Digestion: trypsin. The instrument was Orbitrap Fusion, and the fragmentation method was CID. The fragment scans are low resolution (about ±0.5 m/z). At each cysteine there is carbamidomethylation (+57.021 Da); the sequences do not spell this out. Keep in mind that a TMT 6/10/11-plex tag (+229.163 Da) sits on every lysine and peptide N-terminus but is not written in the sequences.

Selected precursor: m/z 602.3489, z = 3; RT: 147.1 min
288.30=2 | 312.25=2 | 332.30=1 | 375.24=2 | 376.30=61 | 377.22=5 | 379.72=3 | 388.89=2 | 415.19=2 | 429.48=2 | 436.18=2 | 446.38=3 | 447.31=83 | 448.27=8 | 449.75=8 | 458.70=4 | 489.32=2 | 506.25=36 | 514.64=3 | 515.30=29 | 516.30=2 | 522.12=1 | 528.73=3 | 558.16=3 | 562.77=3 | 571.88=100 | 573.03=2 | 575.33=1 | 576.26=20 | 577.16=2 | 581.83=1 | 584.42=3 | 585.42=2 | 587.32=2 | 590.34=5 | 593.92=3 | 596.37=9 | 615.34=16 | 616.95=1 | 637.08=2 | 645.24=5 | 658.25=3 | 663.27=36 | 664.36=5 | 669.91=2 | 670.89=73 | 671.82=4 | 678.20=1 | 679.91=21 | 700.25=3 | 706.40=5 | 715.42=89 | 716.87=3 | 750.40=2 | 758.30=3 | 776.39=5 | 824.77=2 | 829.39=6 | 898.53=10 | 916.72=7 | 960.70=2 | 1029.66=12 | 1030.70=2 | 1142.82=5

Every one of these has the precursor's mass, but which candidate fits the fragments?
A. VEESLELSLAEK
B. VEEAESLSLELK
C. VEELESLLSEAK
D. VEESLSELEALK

C. Matched fragment ions of the b and y series: 9 for A, 5 for B, 15 for C and 4 for D.

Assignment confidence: firm
Labelled peaks: {"376.30": "y1+", "377.22": "y1+ M+1", "388.89": "y5++", "447.31": "y2+", "448.27": "y2+ M+1", "449.75": "b6-H2O++", "458.70": "b6++", "506.25": "b7-H2O++", "515.30": "b7++", "562.77": "b8-H2O++", "571.88": "b8++", "576.26": "y3+", "577.16": "y3+ M+1", "596.37": "parent-H2O+++", "615.34": "b9++", "663.27": "y4+", "664.36": "y4+ M+1", "670.89": "b10-H2O++", "679.91": "b10++", "700.25": "b4+", "706.40": "b11-H2O++", "715.42": "b11++", "776.39": "y5+", "829.39": "b5+", "898.53": "b6-H2O+", "1029.66": "b7+", "1030.70": "b7+ M+1", "1142.82": "b8+"}